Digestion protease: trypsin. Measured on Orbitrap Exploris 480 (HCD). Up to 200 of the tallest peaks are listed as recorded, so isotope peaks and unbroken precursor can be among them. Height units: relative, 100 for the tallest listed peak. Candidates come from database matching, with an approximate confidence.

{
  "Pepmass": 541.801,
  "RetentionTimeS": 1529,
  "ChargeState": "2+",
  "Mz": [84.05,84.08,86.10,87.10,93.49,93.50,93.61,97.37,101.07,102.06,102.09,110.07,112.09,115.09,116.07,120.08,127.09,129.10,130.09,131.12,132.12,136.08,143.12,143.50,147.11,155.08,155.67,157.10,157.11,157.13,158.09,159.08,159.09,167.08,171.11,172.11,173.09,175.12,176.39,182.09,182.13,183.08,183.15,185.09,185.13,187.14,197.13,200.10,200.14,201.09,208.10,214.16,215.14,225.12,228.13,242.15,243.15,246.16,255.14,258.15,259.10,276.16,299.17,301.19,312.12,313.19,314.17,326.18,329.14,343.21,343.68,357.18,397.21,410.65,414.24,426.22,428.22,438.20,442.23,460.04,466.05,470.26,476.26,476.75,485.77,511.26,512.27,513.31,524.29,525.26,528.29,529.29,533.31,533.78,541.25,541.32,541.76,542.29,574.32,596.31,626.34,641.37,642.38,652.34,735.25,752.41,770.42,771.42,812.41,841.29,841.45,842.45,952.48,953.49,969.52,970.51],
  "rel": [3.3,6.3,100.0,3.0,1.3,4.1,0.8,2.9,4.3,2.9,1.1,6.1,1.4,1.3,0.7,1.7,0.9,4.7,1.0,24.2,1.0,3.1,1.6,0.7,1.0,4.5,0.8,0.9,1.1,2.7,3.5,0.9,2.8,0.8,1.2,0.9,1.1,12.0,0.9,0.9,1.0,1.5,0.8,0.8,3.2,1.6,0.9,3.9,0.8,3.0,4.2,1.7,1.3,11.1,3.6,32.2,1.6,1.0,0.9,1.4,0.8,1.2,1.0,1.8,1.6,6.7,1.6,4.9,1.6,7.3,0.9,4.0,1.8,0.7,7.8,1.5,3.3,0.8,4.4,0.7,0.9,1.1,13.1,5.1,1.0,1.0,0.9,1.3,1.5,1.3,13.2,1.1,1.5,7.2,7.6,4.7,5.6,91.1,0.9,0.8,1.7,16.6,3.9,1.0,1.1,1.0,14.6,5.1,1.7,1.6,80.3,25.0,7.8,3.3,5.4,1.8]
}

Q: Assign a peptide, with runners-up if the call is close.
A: IQAELNAPAR, 0.99

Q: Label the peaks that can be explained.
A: imm. E-H2O = 84.05, imm. L/I = 86.10, imm. L/I M+1 = 87.10, imm. Q = 101.07, imm. E = 102.06, imm. R-NH3 = 112.09, y1-H2O = 157.11, y1-NH3 = 158.09, int QA-CO = 172.11, int AE-CO = 173.09, y1 = 175.12, int AE-H2O = 183.08, int QA = 200.10, int LN-CO = 200.14, int AE = 201.09, a2 = 214.16, b2-NH3 = 225.12, int LN = 228.13, b2 = 242.15, b2 M+1 = 243.15, y2 = 246.16, int LNA = 299.17, b3 = 313.19, int AEL = 314.17, y3-NH3 = 326.18, int QAE = 329.14, y3 = 343.21, y4 = 414.24, int AELN = 428.22, b4 = 442.23, y9-H2O++ = 476.26, y9-H2O++ M+1 = 476.75, y5-NH3 = 511.26, y5 = 528.29, y5 M+1 = 529.29, y6 = 641.37, y6 M+1 = 642.38, y7-H2O = 752.41, y7 = 770.42, y7 M+1 = 771.42, y8 = 841.45, y8 M+1 = 842.45, y9-NH3 = 952.48, y9-NH3 M+1 = 953.49, y9 = 969.52

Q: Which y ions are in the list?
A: y1, y2, y3, y4, y5, y6, y7, y8 and y9.

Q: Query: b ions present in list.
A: b2, b3 and b4.